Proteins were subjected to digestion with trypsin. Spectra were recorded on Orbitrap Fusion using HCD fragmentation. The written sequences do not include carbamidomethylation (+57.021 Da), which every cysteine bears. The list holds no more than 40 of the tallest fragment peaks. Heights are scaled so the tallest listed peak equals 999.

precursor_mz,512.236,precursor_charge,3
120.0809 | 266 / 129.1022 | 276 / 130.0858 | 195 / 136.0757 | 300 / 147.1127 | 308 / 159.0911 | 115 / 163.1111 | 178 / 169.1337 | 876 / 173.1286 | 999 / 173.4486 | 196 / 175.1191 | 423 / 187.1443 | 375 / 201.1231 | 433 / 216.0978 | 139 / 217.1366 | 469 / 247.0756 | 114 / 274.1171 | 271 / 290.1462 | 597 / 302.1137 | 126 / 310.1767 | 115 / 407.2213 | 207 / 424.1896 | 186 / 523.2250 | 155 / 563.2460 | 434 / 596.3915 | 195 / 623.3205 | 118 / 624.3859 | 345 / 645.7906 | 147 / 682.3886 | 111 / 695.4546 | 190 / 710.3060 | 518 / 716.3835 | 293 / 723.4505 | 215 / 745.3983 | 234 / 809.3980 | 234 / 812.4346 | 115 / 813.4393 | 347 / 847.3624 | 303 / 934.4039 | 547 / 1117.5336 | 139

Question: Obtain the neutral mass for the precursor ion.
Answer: 1533.686 Da, from (m/z − 1.00728) × 3.

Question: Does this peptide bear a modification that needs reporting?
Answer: Nope.

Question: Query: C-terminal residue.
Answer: Arginine (R)

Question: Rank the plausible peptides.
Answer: LMDLQSHFGTDDR - 99%

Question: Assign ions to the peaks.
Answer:
290.1462  y2+
934.4039  y8+
710.3060  y6+
217.1366  a2+
563.2460  y5+
175.1191  y1+
120.0809  immonium F
424.1896  y7++
523.2250  y9-NH3++
645.7906  y11++

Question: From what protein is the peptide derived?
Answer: Nucleolar protein 8 (NOL8, Q76FK4), residues 866 to 878.

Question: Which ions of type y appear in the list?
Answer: y1, y2, y5, y6, y7, y8 and y11.